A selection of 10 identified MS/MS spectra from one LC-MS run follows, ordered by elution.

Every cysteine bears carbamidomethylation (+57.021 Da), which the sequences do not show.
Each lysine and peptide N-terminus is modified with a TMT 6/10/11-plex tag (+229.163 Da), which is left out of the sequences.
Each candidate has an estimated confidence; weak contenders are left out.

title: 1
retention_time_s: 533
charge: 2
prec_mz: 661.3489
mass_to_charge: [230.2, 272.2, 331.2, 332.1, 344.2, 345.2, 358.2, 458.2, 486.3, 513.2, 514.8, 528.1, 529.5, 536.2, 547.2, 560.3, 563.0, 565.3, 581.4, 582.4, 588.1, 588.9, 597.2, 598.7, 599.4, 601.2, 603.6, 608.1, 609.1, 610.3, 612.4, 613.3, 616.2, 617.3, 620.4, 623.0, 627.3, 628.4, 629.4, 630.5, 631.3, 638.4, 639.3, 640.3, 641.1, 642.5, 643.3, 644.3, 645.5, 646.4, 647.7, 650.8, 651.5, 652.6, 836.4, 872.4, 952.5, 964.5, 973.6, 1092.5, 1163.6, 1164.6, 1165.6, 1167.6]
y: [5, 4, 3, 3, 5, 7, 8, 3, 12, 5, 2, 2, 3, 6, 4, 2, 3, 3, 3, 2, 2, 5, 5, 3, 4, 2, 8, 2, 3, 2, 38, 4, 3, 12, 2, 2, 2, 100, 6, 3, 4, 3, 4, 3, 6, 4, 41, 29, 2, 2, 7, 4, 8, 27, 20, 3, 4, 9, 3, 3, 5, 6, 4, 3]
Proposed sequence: QQPTSTTSSR
Assignment confidence: high
Mods: only the fixed ones; Elemental formula: C50[13C]4H93N16[15N]O21; Error: -0.3 ppm; Neutral mass: 1320.683 Da
Assignments: y6 (638.4) | y8 (836.4) | y9 (964.5) | b1 (358.2) | b2 (486.3) | b6 (872.4) | b7 (973.6) | y3-18 (331.2) | b3-18 (565.3) | a2 (458.2) | prec-18^2 (652.6)

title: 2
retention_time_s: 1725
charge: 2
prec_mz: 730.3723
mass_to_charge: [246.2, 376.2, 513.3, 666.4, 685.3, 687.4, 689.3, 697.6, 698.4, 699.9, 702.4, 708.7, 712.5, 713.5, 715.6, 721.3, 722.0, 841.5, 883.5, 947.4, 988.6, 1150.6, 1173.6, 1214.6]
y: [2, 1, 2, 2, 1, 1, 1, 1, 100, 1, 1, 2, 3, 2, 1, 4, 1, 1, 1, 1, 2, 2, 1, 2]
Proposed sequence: GPEATGVM[+15.9949]PEAR
Assignment confidence: high
Mods: oxidation on M8; Elemental formula: C58[13C]4H103N16[15N]O21S; Error: -2.7 ppm; Neutral mass: 1458.730 Da
Assignments: y2 (246.2) | b3 (513.3) | b7 (841.5) | b10 (1214.6) | prec-18^2 (721.3)

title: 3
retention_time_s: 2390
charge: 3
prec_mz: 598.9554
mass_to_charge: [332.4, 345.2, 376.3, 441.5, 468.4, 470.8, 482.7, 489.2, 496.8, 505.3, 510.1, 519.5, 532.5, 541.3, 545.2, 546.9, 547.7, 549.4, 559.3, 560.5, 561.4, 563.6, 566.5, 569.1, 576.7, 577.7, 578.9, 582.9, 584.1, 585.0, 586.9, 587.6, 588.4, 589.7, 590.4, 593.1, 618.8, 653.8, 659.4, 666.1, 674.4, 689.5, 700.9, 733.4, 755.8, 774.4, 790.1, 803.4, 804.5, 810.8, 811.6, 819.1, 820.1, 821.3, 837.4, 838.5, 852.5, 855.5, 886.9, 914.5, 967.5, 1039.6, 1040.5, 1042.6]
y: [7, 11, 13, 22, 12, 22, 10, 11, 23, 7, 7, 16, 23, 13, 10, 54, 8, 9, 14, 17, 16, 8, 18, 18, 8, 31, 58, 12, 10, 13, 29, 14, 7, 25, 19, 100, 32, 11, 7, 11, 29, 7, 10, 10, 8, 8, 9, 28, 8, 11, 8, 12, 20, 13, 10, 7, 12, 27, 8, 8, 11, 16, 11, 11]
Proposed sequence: EMYTTHEDVEVGR
Assignment confidence: high
Mods: only the fixed ones; Elemental formula: C73[13C]4H120N19[15N]O27S; Error: -0.7 ppm; Neutral mass: 1793.844 Da
Assignments: y5 (559.3) | y6 (674.4) | y7 (803.4) | y8^2 (470.8) | b5 (855.5) | b6^2 (496.8) | b8^2 (618.8) | b5-18 (837.4) | b9-18^2 (659.4) | prec-18^3 (593.1) | y7 iso1 (804.5)

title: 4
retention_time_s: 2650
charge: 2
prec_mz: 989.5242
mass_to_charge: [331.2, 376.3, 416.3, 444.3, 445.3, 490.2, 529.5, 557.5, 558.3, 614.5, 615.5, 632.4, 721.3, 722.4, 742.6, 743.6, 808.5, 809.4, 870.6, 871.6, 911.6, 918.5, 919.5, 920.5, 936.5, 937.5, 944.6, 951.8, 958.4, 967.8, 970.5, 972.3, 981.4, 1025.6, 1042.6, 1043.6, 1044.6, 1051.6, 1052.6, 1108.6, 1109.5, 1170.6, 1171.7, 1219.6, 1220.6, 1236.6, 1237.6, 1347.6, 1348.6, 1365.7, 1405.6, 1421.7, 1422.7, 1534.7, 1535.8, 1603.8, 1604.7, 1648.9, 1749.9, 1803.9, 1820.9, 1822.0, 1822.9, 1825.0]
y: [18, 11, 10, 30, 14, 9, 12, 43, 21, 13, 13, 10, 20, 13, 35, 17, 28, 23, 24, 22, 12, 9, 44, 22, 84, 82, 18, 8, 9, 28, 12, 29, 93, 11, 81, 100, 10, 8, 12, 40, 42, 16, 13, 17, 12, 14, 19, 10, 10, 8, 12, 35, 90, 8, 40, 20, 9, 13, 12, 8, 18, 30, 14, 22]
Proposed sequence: TIIGQQGDQSCANK
Assignment confidence: very high
Mods: only the fixed ones; Elemental formula: C76[13C]8H142N22[15N]2O28S; Error: -0.8 ppm; Neutral mass: 1977.034 Da
Assignments: y1 (376.3) | y4 (721.3) | y5 (808.5) | y6 (936.5) | y7 (1051.6) | y8 (1108.6) | y9 (1236.6) | y11 (1421.7) | y12 (1534.7) | b1 (331.2) | b2 (444.3) | b3 (557.5) | b4 (614.5) | b5 (742.6) | b6 (870.6) | b8 (1042.6) | b9 (1170.6) | y6-18 (918.5) | y6-17 (919.5) | y9-17 (1219.6) | y10-17 (1347.6) | b8-17 (1025.6) | a2 (416.3) | a3 (529.5) | prec-17^2 (981.4) | b3 iso1 (558.3) | b5 iso1 (743.6) | y6-17 iso1 (920.5) | b9 iso1 (1171.7) | y9-17 iso1 (1220.6) | y10-17 iso1 (1348.6)

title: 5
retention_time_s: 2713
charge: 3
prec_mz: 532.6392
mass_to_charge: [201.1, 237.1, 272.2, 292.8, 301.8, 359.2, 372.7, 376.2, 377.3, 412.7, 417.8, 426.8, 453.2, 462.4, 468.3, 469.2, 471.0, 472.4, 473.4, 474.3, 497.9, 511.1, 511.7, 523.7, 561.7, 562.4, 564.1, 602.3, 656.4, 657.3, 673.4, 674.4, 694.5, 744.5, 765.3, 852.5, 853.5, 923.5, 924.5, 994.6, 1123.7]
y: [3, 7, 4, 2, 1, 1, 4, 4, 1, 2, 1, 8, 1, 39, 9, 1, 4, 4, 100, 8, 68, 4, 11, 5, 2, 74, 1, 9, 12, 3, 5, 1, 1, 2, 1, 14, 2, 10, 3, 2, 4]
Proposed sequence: EPAEPVAAEPK
Assignment confidence: very high
Mods: only the fixed ones; Elemental formula: C66[13C]8H120N14[15N]2O22; Error: -0.9 ppm; Neutral mass: 1594.896 Da
Assignments: y1 (376.2) | y2 (473.4) | y2^2 (237.1) | y3 (602.3) | y4 (673.4) | y5 (744.5) | y5^2 (372.7) | y7^2 (471.0) | b4 (656.4) | b6 (852.5) | b6^2 (426.8) | b7 (923.5) | b7^2 (462.4) | b8 (994.6) | b8^2 (497.9) | b9^2 (562.4) | y2 iso1 (474.3) | b4 iso1 (657.3) | y4 iso1 (674.4) | b6 iso1 (853.5) | b7 iso1 (924.5)

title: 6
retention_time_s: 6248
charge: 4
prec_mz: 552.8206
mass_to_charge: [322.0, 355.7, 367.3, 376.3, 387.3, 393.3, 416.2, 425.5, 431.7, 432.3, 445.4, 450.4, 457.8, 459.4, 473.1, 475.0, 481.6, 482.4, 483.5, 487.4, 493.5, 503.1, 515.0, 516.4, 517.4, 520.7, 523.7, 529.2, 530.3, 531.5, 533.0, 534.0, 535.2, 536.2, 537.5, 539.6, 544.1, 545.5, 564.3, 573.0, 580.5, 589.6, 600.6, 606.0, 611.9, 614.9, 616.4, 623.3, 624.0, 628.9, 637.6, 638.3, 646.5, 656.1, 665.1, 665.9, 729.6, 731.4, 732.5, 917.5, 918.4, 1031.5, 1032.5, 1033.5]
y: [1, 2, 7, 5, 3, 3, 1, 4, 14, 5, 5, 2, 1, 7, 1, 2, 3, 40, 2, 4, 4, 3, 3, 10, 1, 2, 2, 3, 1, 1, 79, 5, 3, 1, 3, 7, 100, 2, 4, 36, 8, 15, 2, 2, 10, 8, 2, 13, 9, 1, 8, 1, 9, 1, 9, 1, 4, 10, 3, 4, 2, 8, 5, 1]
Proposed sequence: WISDWNLTTEKK
Assignment confidence: very high
Mods: only the fixed ones; Elemental formula: C94[13C]12H165N20[15N]3O27; Error: -1.2 ppm; Neutral mass: 2207.253 Da
Assignments: y1 (376.3) | y2^2 (367.3) | y4^2 (482.4) | y5^2 (533.0) | y6^2 (589.6) | y7^2 (646.5) | b2 (529.2) | b4 (731.4) | b5 (917.5) | b6 (1031.5) | b6^2 (516.4) | b7^2 (573.0) | b8^2 (623.3) | b9-18^2 (665.1) | y7^3 or y3^2 (431.7) | b2 iso1 (530.3) | b4 iso1 (732.5) | b5 iso1 (918.4) | b6 iso1 (1032.5)

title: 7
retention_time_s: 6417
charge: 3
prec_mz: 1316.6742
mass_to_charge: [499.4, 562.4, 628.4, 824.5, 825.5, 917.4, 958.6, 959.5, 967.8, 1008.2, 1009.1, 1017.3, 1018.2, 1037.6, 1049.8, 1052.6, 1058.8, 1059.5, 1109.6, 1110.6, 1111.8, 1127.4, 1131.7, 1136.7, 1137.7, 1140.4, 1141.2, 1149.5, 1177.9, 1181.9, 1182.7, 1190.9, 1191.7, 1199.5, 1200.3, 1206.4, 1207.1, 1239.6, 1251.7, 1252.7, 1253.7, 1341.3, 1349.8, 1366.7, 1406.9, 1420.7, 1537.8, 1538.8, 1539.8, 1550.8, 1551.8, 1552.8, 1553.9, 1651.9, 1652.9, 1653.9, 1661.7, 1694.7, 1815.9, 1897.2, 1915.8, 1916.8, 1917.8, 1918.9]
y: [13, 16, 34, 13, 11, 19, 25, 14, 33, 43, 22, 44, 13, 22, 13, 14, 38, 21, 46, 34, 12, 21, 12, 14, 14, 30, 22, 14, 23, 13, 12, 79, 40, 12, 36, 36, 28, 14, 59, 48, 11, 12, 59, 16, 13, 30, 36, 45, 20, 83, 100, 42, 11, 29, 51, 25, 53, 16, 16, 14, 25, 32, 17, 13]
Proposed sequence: GLVEPVNVVDNGDGTHTVTYTPSQEGPYMVSVK
Assignment confidence: very high
Mods: only the fixed ones; Elemental formula: C168[13C]8H277N41[15N]2O57S; Error: -0.5 ppm; Neutral mass: 3947.001 Da
Assignments: y3 (562.4) | y7 (1052.6) | y8 (1109.6) | y10 (1366.7) | y12 (1550.8) | y13 (1651.9) | y15 (1915.8) | y16^2 (1008.2) | y17^2 (1058.8) | y18^2 (1127.4) | y20^2 (1206.4) | y24^2 (1406.9) | b3 (499.4) | b4 (628.4) | b6 (824.5) | b8 (1037.6) | b9 (1136.7) | b10 (1251.7) | b13 (1537.8) | b16^2 (917.4) | b17^2 (967.8) | b18^2 (1017.3) | b20^2 (1149.5) | b21^2 (1199.5) | b25^2 (1420.7) | y17-18^2 (1049.8) | b16-17 (1815.9) | y15^2 or b17-18^2 (958.6) | y19^2 or y31-18^3 (1177.9) | b22-17^2 or b22-18^2 (1239.6) | y8 iso1 (1110.6) | b10 iso1 (1252.7) | y12 iso1 (1551.8) | y15 iso1 (1916.8)

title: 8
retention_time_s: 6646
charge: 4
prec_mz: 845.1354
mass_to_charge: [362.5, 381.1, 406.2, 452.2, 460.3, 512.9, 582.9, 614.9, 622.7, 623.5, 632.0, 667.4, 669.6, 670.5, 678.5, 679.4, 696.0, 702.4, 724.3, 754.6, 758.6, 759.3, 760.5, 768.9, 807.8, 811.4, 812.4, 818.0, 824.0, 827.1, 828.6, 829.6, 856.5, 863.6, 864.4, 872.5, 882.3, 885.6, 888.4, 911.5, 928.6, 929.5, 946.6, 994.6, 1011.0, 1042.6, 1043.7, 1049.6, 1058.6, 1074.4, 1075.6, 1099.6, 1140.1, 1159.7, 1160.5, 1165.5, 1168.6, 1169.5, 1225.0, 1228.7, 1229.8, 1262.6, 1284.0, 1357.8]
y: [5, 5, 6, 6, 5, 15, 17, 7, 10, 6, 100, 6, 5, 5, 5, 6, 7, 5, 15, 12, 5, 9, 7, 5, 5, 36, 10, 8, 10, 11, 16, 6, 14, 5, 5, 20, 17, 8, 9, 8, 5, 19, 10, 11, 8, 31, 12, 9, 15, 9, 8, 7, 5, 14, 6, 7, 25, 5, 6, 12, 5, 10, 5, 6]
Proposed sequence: LALDGETLGEEEQEDEQPPWASPS[+79.9663]PTSR
Assignment confidence: high
Competing matches: LALDGETLGEEEQEDEQPPWASPSPTS[+79.9663]R, very low
The doubt is over which residue is modified.
Mods: phosphorylation on S24; Elemental formula: C138[13C]4H219N35[15N]O57P; Error: -1.8 ppm; Neutral mass: 3376.512 Da
Assignments, taking the likeliest candidate: y4 (460.3) | y6 (724.3) | y7 (811.4) | y7^2 (406.2) | y8 (882.3) | y10 (1165.5) | y11 (1262.6) | y11^2 (632.0) | y12^2 (696.0) | y14^2 (818.0) | y16^2 (946.6) | y17^2 (1011.0) | y18^2 (1075.6) | y19^2 (1140.1) | y20^2 (1168.6) | y21^2 (1225.0) | b6 (828.6) | b7 (929.5) | b8 (1042.6) | b9 (1099.6) | b10 (1228.7) | b11 (1357.8) | b14^2 (872.5) | b16^2 (994.6) | b17^2 (1058.6) | y11-98^2 (582.9) | y14-98^2 (768.9) | y20-18^2 (1159.7) | b7-18 (911.5) | b14-18^2 (863.6) | b17-18^2 (1049.6) | y7 iso1 (812.4) | b6 iso1 (829.6) | b8 iso1 (1043.7) | b10 iso1 (1229.8)

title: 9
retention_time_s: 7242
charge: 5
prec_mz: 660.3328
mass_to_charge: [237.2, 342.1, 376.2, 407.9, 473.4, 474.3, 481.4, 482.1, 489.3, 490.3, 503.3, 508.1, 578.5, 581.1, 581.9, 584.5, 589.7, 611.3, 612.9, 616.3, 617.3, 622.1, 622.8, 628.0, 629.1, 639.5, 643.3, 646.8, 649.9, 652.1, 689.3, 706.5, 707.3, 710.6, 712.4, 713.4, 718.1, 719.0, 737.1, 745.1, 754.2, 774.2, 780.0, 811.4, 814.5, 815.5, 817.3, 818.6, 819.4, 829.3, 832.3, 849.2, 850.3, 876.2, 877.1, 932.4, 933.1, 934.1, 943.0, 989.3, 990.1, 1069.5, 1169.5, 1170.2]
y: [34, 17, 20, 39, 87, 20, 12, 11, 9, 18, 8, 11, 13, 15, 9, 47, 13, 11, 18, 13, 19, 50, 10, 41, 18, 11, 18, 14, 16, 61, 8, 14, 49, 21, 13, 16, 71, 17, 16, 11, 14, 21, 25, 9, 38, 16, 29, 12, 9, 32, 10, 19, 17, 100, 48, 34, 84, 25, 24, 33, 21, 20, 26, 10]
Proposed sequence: LYYHVLGTDQSEDILCAEFPDEPK
Assignment confidence: very high
Mods: only the fixed ones; Elemental formula: C143[13C]8H227N31[15N]2O47S; Error: -1.2 ppm; Neutral mass: 3296.628 Da
Assignments: y1 (376.2) | y2 (473.4) | y2^2 (237.2) | y5 (814.5) | y5^2 (407.9) | y6^2 (481.4) | y10^2 (718.1) | y12^2 (832.3) | b10^2 (710.6) | b11^2 (754.2) | b12^2 (818.6) | b13^2 (876.2) | b14^2 (932.4) | b15^2 (989.3) | b16^2 (1069.5) | b18^2 (1169.5) | y2 iso1 (474.3) | y5 iso1 (815.5)

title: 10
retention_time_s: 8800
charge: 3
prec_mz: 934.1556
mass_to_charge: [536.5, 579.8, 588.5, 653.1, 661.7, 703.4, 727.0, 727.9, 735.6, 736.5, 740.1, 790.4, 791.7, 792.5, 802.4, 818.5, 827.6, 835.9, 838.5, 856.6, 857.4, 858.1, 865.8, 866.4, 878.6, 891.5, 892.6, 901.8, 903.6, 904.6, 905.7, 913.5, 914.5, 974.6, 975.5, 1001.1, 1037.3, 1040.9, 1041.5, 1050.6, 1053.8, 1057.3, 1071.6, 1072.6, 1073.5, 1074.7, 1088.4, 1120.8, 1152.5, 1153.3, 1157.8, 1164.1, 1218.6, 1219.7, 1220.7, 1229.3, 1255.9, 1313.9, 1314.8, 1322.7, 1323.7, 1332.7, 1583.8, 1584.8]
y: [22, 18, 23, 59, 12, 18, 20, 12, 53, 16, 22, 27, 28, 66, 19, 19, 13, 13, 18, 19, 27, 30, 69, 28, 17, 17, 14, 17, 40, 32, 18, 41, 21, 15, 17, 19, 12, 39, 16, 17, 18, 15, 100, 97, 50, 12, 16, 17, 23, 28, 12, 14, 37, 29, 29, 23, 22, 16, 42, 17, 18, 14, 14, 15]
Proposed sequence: FQDAVLANSFFIM[+15.9949]PATVADATAVR
Assignment confidence: high
Mods: oxidation on M13; Elemental formula: C124[13C]4H199N30[15N]O37S; Error: -0.7 ppm; Neutral mass: 2799.445 Da
Assignments: y7 (703.4) | y8 (802.4) | y11 (1071.6) | y11^2 (536.5) | y12 (1218.6) | y14^2 (740.1) | b5 (790.4) | b10 (1322.7) | b11^2 (735.6) | b13^2 (865.8) | b23^2 (1313.9) | b17-18^2 (1040.9) | y9 or b6 (903.6) | y17^2 or b14^2 (913.5) | y10 or b7 (974.6) | y12 iso1 (1219.7) | b10 iso1 (1323.7)

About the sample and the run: Sample organism: Homo sapiens. Protein digestion was performed with trypsin. MS instrument: Orbitrap Fusion Lumos | fragmentation: CID. MS2 resolution: low (0.5 m/z tolerance).